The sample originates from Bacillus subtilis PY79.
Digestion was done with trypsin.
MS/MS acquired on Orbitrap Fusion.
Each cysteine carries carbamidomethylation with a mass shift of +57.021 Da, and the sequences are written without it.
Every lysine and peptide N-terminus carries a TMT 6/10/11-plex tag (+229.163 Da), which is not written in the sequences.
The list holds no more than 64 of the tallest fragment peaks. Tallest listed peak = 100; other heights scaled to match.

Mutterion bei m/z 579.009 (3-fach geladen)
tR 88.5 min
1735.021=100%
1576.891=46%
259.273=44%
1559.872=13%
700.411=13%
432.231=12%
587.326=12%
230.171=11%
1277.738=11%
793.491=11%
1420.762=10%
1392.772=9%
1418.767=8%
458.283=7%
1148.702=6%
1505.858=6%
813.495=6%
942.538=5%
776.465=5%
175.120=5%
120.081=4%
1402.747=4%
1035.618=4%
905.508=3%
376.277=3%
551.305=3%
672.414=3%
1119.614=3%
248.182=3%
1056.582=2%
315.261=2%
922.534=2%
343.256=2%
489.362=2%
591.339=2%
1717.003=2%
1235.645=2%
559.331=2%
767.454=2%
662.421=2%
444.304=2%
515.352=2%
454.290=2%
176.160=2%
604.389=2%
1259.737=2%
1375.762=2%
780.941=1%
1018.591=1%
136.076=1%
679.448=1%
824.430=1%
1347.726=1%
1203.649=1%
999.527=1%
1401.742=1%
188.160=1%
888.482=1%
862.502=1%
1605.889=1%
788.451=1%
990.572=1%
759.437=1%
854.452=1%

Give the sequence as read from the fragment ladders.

The precursor's neutral mass is 1734.005 Da, given m/z 579.009 and charge 3+.

Start at 19.018 (water plus a proton) and follow the y series from the C-terminus:
y1 175.120: +156.102 = R
y3 679.448: +504.328 = tentatively F + K(+229.16), order unknown
y4 793.491: +114.043 = N
y5 922.534: +129.043 = E
y6 1035.618: +113.084 = L/I
y7 1148.702: +113.084 = L/I
y8 1277.738: +129.036 = E
y9 1392.772: +115.034 = D
Last y ion to whole peptide (MH+): 342.24 = L/I with the terminal +229.16

b-ion series, N-terminus onward, starting at 1.007 (a proton):
b1 343.256: +342.249 = L/I with the terminal +229.16
b2 458.283: +115.027 = D
b3 587.326: +129.043 = E
b4 700.411: +113.085 = L/I
b5 813.495: +113.084 = L/I
b6 942.538: +129.043 = E
b7 1056.582: +114.044 = N
b8 1203.649: +147.067 = F
Difference between MH+ less water and the last b ion: 513.35 = tentatively K(+229.16) + R, order unknown

The complement of y 175.120 lies 357.25 from b 1203.649: K(+229.16)

The peptide matched here is LDELLENFKR; its mass is calculated as 1734.008 Da. The ladders do not distinguish L from I.

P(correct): 99%
Peak assignments:
* 120.08 = F immonium
* 175.12 = y1
* 230.17 = whole tag
* 315.26 = a1
* 343.26 = b1
* 458.28 = b2
* 515.35 = y2-NH3
* 559.33 = a3
* 587.33 = b3
* 662.42 = y3-NH3
* 672.41 = a4
* 679.45 = y3
* 700.41 = b4
* 776.47 = y4-NH3
* 793.49 = y4
* 813.50 = b5
* 905.51 = y5-NH3
* 922.53 = y5
* 942.54 = b6
* 1018.59 = y6-NH3
* 1035.62 = y6
* 1056.58 = b7
* 1148.70 = y7
* 1203.65 = b8
* 1259.74 = y8-H2O
* 1277.74 = y8
* 1392.77 = y9
* 1735.02 = parent